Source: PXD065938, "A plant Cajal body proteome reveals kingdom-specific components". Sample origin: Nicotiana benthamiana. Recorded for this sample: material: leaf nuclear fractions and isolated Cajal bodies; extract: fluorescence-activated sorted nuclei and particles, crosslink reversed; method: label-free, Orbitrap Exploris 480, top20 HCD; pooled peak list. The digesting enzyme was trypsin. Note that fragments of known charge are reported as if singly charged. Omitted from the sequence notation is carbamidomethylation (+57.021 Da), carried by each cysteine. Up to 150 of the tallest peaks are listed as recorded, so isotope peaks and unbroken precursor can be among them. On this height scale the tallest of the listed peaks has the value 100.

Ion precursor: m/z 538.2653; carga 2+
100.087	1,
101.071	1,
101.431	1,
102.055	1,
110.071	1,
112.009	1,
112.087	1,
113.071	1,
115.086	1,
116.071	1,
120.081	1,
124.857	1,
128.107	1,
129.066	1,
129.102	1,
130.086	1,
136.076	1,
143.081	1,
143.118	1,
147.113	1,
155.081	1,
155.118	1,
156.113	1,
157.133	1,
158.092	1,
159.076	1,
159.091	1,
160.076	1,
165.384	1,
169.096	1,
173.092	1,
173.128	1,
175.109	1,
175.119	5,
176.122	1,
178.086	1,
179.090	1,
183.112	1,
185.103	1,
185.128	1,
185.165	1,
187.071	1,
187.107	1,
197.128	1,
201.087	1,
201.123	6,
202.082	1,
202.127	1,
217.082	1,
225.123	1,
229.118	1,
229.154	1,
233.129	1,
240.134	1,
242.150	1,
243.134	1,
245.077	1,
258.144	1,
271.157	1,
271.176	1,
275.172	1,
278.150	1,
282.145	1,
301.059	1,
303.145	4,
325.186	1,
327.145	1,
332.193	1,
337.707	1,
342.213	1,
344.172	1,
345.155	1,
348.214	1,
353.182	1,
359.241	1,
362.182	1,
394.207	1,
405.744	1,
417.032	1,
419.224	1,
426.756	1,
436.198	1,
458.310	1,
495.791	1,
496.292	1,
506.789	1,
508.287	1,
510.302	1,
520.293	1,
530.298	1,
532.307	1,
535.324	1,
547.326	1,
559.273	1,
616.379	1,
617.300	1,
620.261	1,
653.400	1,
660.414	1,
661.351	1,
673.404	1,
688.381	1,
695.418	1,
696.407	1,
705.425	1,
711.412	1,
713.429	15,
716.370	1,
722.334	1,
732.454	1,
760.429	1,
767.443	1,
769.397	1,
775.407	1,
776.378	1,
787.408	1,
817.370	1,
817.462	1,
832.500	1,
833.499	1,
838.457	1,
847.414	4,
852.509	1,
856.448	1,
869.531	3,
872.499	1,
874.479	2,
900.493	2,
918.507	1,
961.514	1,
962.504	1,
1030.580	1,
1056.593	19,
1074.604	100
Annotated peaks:
m/z 101.071: immonium Q
m/z 102.055: immonium E
m/z 129.102: y1-H2O
m/z 130.086: y1-NH3
m/z 147.113: y1
m/z 201.123: a2
m/z 202.127: a2 13C
m/z 229.118: b2
m/z 258.144: y2-NH3
m/z 275.172: y2
m/z 282.145: b3-H2O
m/z 332.193: y3
m/z 419.224: y4
m/z 532.307: y5
m/z 661.351: y6
m/z 776.378: y7
m/z 847.414: y8
Top hit: DIADELSGQK (0.60) or another sequence or form (0.40)
Neutral mass: 1074.516 Da